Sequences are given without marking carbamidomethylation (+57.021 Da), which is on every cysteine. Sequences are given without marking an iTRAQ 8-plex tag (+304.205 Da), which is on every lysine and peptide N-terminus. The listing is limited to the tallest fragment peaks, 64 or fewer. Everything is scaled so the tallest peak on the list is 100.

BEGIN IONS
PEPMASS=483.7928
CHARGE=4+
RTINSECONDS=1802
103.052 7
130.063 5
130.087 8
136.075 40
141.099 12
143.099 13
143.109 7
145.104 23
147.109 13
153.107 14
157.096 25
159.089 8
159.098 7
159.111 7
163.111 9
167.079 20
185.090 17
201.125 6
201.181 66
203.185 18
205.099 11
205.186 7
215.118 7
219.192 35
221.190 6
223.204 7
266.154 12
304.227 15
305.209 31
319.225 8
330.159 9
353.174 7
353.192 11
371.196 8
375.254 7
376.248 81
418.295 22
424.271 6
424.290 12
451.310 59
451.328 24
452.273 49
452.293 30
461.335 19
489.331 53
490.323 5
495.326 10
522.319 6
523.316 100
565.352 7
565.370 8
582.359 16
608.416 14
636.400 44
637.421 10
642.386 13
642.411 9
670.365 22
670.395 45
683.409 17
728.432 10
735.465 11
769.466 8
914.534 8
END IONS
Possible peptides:
#1 ALFVPSVSVYNK [firm]
Mods: only the fixed ones
Elemental formula: C77[13C]14H146N20[15N]2O23
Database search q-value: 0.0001
Observed mass: 1931.142 Da
Fragment assignments:
y1 +K	451.310
y2 +N	565.370
y3 +Y	728.432
y5 +SV	914.534
b1 +A	376.248
b2 +L	489.331
b3 +F	636.400
b4 +V	735.465
a2	461.335
a3	608.416
Imm-Y	136.075

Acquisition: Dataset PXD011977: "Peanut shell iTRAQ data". Taxonomy: Arachis hypogaea. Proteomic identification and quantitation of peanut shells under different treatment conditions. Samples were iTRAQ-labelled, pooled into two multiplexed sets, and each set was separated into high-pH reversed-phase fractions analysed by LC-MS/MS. The sample: run type: fraction series; material: shell; extract: high-pH reversed-phase peptide fraction; itraq channels: mixed treatment conditions. The sample was digested using trypsin. Tandem mass spectra were obtained on TripleTOF 5600.